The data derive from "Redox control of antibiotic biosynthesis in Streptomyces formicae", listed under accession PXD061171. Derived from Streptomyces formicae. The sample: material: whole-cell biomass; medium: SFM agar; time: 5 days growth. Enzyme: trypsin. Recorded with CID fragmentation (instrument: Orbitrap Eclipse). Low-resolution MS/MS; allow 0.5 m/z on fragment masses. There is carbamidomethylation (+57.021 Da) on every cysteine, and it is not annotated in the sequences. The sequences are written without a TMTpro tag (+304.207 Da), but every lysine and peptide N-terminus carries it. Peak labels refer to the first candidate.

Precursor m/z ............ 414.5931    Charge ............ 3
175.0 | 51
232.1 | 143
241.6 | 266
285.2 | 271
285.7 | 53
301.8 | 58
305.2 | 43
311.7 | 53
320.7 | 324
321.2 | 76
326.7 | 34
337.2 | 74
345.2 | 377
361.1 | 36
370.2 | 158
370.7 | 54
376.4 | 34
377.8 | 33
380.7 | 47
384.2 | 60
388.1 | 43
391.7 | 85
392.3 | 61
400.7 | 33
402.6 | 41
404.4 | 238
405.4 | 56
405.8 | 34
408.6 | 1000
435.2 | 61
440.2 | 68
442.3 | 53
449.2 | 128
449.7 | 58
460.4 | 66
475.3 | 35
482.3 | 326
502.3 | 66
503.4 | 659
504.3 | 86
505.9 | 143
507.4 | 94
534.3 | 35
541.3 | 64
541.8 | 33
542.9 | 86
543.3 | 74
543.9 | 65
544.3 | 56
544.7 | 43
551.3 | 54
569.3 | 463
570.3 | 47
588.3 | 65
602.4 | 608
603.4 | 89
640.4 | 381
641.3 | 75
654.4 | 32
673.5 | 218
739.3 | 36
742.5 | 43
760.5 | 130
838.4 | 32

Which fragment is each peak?
y1 +R at 175.0 | y2 +G at 232.1 | y3 +L at 345.2 | y4 +H at 482.3 | y4^2+ at 241.6 | y5 +S at 569.3 | y5^2+ at 285.2 | y6 +A at 640.4 | y6^2+ at 320.7 | y7 +V at 739.3 | y7^2+ at 370.2 | b1 +V at 404.4 | b2 +V at 503.4 | b3 +V at 602.4 | b4 +A at 673.5 | b4^2+ at 337.2 | b5 +S at 760.5 | b5^2+ at 380.7 | b6^2+ +H at 449.2 | b7^2+ +L at 505.9 | b5-18 at 742.5 | a1 at 376.4 | precursor-18^3+ at 408.6 | b1 isotope at 405.4 | b2 isotope at 504.3 | y5 isotope at 570.3 | b3 isotope at 603.4 | y6 isotope at 641.3

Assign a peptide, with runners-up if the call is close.
VVVASHLGR
Confidence: 0.99
Lower-ranked matches: n/a

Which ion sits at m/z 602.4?
It is b3 at m/z 602.4: the first 3 residues (VVV), charge 1+.

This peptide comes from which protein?
Phosphoglycerate kinase (pgk, A0ABY3WSF7), residues 55 to 63.

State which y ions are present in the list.
y1, y2, y3, y4, y5, y6 and y7.

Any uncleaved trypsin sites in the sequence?
Zero.